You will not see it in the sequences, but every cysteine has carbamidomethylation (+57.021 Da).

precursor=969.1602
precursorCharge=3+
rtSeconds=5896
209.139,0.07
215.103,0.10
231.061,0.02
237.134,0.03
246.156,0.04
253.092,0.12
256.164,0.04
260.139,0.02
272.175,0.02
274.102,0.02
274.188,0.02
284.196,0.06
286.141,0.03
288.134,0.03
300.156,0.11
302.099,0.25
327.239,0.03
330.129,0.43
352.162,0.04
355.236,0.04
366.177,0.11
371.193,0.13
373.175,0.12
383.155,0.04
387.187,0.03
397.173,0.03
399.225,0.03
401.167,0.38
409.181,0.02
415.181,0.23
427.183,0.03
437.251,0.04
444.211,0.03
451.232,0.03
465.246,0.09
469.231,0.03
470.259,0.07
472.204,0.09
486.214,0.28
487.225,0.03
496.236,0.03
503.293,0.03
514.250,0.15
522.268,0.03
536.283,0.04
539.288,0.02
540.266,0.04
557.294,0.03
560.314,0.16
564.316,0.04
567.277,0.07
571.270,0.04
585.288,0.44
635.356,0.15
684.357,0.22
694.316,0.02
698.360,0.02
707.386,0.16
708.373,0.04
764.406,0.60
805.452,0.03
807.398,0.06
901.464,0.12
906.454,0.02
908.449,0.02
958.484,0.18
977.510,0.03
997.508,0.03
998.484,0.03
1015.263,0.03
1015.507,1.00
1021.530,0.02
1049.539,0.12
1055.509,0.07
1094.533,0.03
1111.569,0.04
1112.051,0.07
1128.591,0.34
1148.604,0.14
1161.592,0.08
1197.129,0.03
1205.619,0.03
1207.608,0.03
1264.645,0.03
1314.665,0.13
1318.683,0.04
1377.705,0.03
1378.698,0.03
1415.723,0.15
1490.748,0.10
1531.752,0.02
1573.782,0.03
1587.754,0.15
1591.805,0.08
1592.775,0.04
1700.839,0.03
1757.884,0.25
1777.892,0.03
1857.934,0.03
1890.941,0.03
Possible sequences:
1. VDDALAVIDHVGLGDTWIGGHGFGGTVAR: secure
Mods: none | Elemental formula: C129H197N37O40 | Calculated monoisotopic mass: 2904.4519 Da | Bond coverage: 22 of 28 | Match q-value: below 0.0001 | Observed mass: 2904.459 Da | Order not fixed by the main ion series: V1-D2, I8-D9, G14-D15, G25-V27, A28-R29
What each peak is: 1015.507 y11, 764.406 y8, 585.288 b6, 330.129 b3, 401.167 b4, 1128.591 y12, 1757.884 y18, 302.099 internal-DDA, 415.181 internal-DDAL, 684.357 b7, 958.484 y10, 560.314 y6, 707.386 y7, 1415.723 y14, 1587.754 y16, 514.250 b5, 1148.604 b11, 371.193 internal-DALA, 1314.665 y13, 253.092 internal-DH, 1049.539 b10, 373.175 a4, 901.464 y9, 366.177 internal-IDH, 300.156 internal-DAL, 215.103 b2, 1490.748 b15, 465.246 internal-VIDH, 1591.805 b16, 567.277 b6-H2O, 209.139 internal-HV-CO, 284.196 internal-LAV, 708.373 y14^2, 256.164 internal-ALA, 352.162 internal-DHV, 1111.569 y22^2, 246.156 y2, 383.155 b4-H2O, 1318.683 b13, 355.236 internal-ALAV, 557.294 a6, 387.187 internal-LGDT, 1205.619 b12, 288.134 internal-TW, 237.134 internal-HV, 1777.892 b17, 1573.782 b16-H2O, 496.236 b5-H2O, 399.225 internal-AVID, 503.293 y5, 1700.839 y17, 998.484 y11-NH3, 286.141 internal-LGD, 1890.941 b18, 997.508 y20^2, 451.232 y9^2, 274.102 internal-GDT, 1021.530 a10, 260.139 internal-TW-CO, 409.181 internal-DHVG, 231.061 internal-DD

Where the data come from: Sample from Microbacterium sp. The sample: strain: HG3. Protein cleavage by trypsin. The instrument was Q Exactive HF.